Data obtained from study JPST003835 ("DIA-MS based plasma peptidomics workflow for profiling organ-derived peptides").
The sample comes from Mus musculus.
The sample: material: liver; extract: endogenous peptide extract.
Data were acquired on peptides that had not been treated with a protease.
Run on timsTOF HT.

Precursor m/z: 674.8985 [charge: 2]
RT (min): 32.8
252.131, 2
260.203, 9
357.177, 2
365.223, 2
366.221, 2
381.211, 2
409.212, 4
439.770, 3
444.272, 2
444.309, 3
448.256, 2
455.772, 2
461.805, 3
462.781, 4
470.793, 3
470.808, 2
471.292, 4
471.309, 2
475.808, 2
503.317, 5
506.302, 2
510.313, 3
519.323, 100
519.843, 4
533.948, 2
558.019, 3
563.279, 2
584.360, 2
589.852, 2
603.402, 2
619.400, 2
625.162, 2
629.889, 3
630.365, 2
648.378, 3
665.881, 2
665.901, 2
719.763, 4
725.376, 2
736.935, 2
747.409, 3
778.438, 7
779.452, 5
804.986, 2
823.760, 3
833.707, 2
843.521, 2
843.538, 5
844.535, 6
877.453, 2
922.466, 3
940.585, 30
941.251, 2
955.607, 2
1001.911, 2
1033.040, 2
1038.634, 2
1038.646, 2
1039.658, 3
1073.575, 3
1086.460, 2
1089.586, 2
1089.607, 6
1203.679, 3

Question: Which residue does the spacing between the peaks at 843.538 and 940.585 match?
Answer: Observed difference: 97.047. Matching residue: proline (P). Residue mass: 97.053.

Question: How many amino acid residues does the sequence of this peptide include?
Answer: 13 residues long.

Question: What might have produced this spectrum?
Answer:
* [Gln->pyro-Glu]-QSLPPGLAVKDLK	very strong, 99%

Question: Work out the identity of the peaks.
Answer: b4 = 409.212; y9^2 = 470.793; y4 = 503.317; y10-H2O^2 = 510.313; y10^2 = 519.323; b6 = 563.279; precursor-H2O^2 = 665.881; b8 = 747.409; y8 = 843.538; y9 = 940.585; b11 = 1089.586

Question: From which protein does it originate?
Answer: Large ribosomal subunit protein eL38 (Rpl38, Q9JJI8), residues 58 to 70.